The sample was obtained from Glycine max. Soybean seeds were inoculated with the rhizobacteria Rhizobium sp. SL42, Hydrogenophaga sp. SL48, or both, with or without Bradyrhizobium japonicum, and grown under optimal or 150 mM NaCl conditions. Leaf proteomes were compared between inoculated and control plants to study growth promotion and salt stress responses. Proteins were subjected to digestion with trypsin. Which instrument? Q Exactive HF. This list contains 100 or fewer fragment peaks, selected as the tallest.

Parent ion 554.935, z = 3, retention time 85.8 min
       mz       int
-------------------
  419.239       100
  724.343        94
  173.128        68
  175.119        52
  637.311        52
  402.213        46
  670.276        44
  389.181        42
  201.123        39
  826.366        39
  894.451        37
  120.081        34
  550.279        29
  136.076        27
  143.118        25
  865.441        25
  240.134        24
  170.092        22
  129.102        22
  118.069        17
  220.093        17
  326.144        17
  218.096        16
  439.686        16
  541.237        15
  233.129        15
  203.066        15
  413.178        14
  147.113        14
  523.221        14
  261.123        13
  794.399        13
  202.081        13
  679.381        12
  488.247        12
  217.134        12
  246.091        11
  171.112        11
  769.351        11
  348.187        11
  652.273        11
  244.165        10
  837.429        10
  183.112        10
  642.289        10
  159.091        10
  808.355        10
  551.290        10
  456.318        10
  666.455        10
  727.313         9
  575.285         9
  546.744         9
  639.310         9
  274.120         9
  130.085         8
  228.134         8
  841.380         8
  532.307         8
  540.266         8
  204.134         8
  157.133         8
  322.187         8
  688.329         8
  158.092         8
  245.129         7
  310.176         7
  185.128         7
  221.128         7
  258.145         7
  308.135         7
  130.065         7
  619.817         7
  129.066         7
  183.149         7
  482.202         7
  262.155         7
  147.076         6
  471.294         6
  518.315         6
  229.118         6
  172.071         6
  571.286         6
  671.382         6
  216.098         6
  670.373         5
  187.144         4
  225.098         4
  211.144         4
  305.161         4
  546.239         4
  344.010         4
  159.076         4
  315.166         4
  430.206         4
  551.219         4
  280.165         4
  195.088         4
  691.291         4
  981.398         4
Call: STHSQEVGLSSMPFR
Estimated confidence: near certain
Modified residues: none | Molecular formula: C70H111N21O24S | Calculated mass: 1661.7832 Da | From protein: L-ascorbate oxidase (LOC102666289, I1M7A4) | Location: 177-191 | Species: Glycine max | Measured neutral mass: 1661.783 Da
Peak assignments:
m/z 120.081: immonium F
m/z 143.118: internal GL-CO
m/z 158.092: y1-NH3
m/z 171.112: internal GL
m/z 173.128: internal LS-CO
m/z 175.119: y1
m/z 183.112: internal LS-H2O
m/z 201.123: internal LS
m/z 216.098: internal SQ
m/z 217.134: internal PF-CO
m/z 225.098: internal HS
m/z 229.118: internal EV
m/z 240.134: internal GLS-H2O
m/z 245.129: internal PF
m/z 258.145: internal GLS
m/z 305.161: y2-NH3
m/z 308.135: b3-H2O
m/z 322.187: y2
m/z 326.144: b3
m/z 402.213: y3-NH3
m/z 413.178: b4
m/z 419.239: y3
m/z 482.202: internal HSQE
m/z 523.221: b5-H2O
m/z 541.237: b5
m/z 550.279: y4
m/z 637.311: y5
m/z 652.273: b6-H2O
m/z 670.276: b6
m/z 724.343: y6
m/z 769.351: b7
m/z 808.355: b8-H2O
m/z 826.366: b8
m/z 837.429: y7
m/z 894.451: y8